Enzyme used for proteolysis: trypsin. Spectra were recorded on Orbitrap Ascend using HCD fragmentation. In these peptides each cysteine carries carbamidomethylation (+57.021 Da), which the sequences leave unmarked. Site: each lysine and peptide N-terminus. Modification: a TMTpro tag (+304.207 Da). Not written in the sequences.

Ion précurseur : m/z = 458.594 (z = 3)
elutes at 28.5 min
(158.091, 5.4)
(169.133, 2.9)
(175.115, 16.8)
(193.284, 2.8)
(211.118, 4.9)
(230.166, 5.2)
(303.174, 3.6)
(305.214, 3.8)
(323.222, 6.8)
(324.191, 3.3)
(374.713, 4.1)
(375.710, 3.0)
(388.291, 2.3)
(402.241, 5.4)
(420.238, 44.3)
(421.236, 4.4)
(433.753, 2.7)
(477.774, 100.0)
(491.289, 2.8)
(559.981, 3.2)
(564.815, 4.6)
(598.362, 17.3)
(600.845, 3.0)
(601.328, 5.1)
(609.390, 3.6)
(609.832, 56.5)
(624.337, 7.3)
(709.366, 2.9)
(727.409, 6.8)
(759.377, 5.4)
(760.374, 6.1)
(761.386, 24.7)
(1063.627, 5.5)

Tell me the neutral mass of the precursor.
The neutral mass is 1372.760 Da, from (m/z − 1.00728) × 3.

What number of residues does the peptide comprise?
10 residues.

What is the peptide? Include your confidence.
DAREPVVGAR
Match confidence: 0.99
Could also be: -

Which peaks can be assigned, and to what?
ion	m/z
y1-NH3	158.091
y1	175.115
y3	303.174
cleaved tag	305.214
b3++	324.191
y4	402.241
b1	420.238
y9++	477.774
b8++	564.815
y6	598.362
y7	727.409

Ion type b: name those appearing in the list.
b1, b3 and b8.

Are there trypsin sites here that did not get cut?
The chain stayed uncut after R3, which makes 1.